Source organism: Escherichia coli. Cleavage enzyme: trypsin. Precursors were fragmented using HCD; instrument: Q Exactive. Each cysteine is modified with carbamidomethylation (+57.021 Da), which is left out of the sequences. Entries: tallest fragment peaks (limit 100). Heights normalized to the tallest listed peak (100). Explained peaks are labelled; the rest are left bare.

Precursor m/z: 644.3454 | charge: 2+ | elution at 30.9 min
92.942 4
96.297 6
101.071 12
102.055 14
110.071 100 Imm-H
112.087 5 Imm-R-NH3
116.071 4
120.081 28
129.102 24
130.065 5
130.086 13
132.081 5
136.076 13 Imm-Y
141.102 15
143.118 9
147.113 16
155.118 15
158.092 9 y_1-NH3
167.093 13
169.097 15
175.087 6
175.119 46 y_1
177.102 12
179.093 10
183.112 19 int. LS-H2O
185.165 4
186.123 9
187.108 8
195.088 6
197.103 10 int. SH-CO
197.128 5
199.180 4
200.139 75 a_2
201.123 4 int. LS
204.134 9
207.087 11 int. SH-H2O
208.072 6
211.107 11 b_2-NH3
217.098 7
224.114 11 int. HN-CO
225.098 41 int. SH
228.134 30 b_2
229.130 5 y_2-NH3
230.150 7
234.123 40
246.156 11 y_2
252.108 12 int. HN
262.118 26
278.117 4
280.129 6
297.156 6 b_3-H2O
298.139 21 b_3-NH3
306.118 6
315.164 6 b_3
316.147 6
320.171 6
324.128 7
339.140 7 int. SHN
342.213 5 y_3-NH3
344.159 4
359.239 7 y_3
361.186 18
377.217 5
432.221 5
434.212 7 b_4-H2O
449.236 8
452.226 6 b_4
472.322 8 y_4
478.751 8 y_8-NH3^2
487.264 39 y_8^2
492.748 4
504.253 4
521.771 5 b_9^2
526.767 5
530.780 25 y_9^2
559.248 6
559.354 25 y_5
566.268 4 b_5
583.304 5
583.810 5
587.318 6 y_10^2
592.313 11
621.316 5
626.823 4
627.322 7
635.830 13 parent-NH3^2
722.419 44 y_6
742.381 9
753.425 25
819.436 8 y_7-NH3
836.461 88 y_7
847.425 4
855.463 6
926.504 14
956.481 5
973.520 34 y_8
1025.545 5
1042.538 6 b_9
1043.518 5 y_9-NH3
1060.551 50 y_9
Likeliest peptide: NLSHNYSLLAR
Confidence: secure
Close rivals: n/a
Calculated mass: 1286.6731 Da
Intensity explained: 60%
Bond coverage: 10 of 10
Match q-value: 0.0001
Taxon: Escherichia coli
Precursor neutral mass: 1286.676 Da
Order taken from the database: none